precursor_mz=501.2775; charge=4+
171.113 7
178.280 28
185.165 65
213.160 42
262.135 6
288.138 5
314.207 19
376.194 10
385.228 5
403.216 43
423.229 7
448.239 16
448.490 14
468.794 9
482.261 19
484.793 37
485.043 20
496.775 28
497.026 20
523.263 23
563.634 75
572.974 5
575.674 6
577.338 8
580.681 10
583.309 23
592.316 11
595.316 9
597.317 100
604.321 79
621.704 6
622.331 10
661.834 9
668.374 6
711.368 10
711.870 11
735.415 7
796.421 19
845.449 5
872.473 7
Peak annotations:
* 376.194 = y4
* 523.263 = y5
* 262.135 = y5++
* 622.331 = y6
* 735.415 = y7
* 872.473 = y8
* 604.321 = y11++
* 403.216 = y11+++
* 661.834 = y12++
* 711.368 = y13++
* 796.421 = y15++
* 563.634 = y16+++
* 597.317 = y17+++
* 448.239 = y17++++
* 213.160 = b2
* 314.207 = b3
* 423.229 = b12+++
* 595.316 = y11-H2O++
* 185.165 = a2
* 496.775 = parent-H2O++++
* 497.026 = parent-NH3++++
* 171.113 = internal-GL
* 482.261 = internal-PGLVD
* 448.490 = y17++++ iso1
* 711.870 = y13++ iso1
Plausible peptides:
* LVTPGLVDPHTHLVFGGSR	99%
Modified residues: none; Elemental formula: C91H144N26O25; Calculated mass: 2001.0796 Da; Bond coverage: 11 of 18; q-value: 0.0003; Species: Bacillus subtilis; Order not fixed by the main ion series: L1-V2, G5-L6, P9-T11, G16-R19

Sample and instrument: Sample origin: Bacillus subtilis subsp. subtilis str. 168. Sample details: strain: 168; material: cells, soluble proteome; treatment: in-cell crosslinking with DSSO; extract: crosslinked peptides enriched by cation exchange and size exclusion chromatography. Digest: trypsin. The data come from Orbitrap Fusion Lumos.